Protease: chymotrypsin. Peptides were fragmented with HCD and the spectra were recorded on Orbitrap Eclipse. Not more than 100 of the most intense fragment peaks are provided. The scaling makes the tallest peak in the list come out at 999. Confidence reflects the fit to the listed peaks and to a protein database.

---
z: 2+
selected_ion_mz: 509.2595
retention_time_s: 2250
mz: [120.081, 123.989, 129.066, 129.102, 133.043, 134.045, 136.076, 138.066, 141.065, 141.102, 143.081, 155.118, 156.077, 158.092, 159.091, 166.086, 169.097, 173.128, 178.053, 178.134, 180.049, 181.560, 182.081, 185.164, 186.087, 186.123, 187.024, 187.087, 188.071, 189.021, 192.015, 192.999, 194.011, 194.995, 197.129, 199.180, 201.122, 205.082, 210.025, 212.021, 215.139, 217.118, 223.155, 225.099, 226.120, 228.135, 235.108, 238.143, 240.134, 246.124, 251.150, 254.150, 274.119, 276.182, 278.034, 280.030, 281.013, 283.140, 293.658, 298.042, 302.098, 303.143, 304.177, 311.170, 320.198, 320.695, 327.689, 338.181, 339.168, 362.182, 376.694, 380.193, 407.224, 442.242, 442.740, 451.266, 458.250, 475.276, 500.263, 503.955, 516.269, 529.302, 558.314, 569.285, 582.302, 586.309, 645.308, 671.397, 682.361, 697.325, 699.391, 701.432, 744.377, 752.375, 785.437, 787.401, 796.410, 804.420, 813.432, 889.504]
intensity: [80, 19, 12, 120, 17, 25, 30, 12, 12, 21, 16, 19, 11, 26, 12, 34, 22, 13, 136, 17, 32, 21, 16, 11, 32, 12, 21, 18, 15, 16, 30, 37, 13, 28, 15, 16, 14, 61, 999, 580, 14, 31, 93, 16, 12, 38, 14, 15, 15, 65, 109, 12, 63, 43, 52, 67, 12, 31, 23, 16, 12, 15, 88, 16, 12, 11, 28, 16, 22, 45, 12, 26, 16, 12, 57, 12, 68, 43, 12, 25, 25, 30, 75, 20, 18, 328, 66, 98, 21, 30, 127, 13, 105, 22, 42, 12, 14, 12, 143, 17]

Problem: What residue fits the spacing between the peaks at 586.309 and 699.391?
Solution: The spacing of 113.082 matches leucine or isoleucine (L/I), whose residue mass is 113.084.

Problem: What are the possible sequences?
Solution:
  RFPGQLNAD, probability 99%

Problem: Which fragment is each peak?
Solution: 120.08 -> F immonium, 134.05 -> y1, 205.08 -> y2, 276.18 -> a2, 283.14 -> internal PGQ, 293.66 -> b5++, 302.10 -> y3-NH3, 304.18 -> b2, 407.22 -> b7++, 442.74 -> b8++, 458.25 -> b4, 558.31 -> a5, 569.29 -> b5-NH3, 586.31 -> b5, 671.40 -> a6, 682.36 -> b6-NH3, 699.39 -> b6, 785.44 -> a7, 796.41 -> b7-NH3, 813.43 -> b7

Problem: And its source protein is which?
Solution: Tubulin beta-3 chain (TUBB3, Q13509), residues 241 to 249; it is shared, with other genes numbering 9.

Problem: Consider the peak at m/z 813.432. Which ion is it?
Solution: m/z 813.432 corresponds to b7, i.e. the first 7 residues (RFPGQLN), charge 1+.